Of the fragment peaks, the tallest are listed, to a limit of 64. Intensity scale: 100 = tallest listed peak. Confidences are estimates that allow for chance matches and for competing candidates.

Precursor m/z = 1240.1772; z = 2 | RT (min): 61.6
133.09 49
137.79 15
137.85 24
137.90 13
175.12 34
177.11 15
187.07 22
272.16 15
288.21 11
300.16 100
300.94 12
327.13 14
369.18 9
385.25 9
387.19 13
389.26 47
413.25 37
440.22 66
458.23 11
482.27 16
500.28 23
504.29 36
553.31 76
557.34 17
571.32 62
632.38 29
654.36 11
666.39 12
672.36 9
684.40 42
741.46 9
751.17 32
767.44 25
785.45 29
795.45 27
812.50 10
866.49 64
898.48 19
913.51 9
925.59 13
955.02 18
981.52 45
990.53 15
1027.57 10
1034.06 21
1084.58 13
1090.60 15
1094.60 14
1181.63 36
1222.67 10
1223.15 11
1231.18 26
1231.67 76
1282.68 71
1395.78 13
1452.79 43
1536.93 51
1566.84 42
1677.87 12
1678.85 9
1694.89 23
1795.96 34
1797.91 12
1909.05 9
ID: DALLSALTQNGITSIDAYKDTLR - almost certain, 99%
Modified residues: none
Formula: C107H179N29O38
Calculated mass: 2478.2966 Da
Precursor mass error: +17.4 ppm
Intensity explained: 73%
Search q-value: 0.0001
Protein match: peptidylprolyl isomerase (BTBSAS_90081, A0A1D2KYS8)
Protein positions: 97-119
Species: Brochothrix thermosphacta
Stretches of unproven order: D1-A2
Fragment assignments: y1 (175.12), b2 (187.07), a3 (272.16), y2 (288.21), b3 (300.16), a4 (385.25), int(SIDA) (387.19), y3 (389.26), b4 (413.25), b5-H2O (482.27), b5 (500.28), y4 (504.29), b6-H2O (553.31), b6 (571.32), y5 (632.38), b7-H2O (666.39), b7 (684.40), b8-H2O (767.44), b8 (785.45), y6 (795.45), y7 (866.49), y16^2 (898.48), b9 (913.51), y17^2 (955.02), y8 (981.52), y18^2 (990.53), y19^2 (1034.06), b11 (1084.58), y20^2 (1090.60), y9 (1094.60), y10 (1181.63), prec-NH3^2 (1231.67), y11 (1282.68), y12 (1395.78), y13 (1452.79), y14 (1566.84), y15-NH3 (1677.87), y15 (1694.89), y16 (1795.96)

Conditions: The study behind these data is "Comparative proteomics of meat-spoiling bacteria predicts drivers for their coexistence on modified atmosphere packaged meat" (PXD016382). The sample: material: bacterial cells; medium: meat simulation medium; time: exponential growth phase. Proteolysis was carried out with trypsin. Spectra were recorded on Q Exactive HF-X using HCD fragmentation.